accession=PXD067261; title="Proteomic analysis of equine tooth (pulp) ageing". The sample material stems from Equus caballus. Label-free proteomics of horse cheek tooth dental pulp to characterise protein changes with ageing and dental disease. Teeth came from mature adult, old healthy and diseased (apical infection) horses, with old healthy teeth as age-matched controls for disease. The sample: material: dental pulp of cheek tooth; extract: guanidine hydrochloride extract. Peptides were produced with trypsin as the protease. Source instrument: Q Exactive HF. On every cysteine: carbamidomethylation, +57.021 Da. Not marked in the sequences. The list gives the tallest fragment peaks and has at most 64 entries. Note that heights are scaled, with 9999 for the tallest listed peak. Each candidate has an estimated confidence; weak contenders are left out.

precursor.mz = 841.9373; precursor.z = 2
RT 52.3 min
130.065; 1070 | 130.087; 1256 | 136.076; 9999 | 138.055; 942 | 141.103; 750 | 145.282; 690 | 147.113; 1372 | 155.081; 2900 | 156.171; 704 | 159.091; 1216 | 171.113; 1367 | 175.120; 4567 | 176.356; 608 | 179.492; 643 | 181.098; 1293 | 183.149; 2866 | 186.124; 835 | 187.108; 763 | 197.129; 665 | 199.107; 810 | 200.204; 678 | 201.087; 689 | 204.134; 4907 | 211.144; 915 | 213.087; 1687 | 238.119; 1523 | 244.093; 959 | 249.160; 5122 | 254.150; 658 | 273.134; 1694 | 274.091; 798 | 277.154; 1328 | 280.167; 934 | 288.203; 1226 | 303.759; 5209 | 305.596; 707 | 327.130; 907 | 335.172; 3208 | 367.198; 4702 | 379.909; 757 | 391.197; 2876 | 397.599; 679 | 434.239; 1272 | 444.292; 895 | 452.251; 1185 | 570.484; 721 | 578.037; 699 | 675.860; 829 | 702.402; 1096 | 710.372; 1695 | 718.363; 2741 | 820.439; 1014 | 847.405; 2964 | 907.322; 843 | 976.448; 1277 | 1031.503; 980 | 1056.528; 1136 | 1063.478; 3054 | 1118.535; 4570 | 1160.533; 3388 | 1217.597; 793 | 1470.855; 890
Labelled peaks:
y1: 147.113
y2: 204.134
y3: 367.198
y6: 710.372
y9: 1031.503
y10: 1118.535
y11: 1217.597
b2: 211.144
y1-NH3: 130.087
y2-H2O: 186.124
y2-NH3: 187.108
b11-H2O: 1056.528
a2: 183.149
int. PGPTV: 452.251
imm Y: 136.076
Candidate: LPGPTVSASYTLEYGK
Certainty: 99%
Formula: C77H119N17O25
Theoretical neutral mass: 1681.8563 Da
Backbone bonds with an ion: 8 of 15
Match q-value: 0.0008
Species: Equus caballus
Observed mass: 1681.860 Da
Residues whose order the peaks leave open: L1-P2, G3-T5, A8-Y10, T11-E13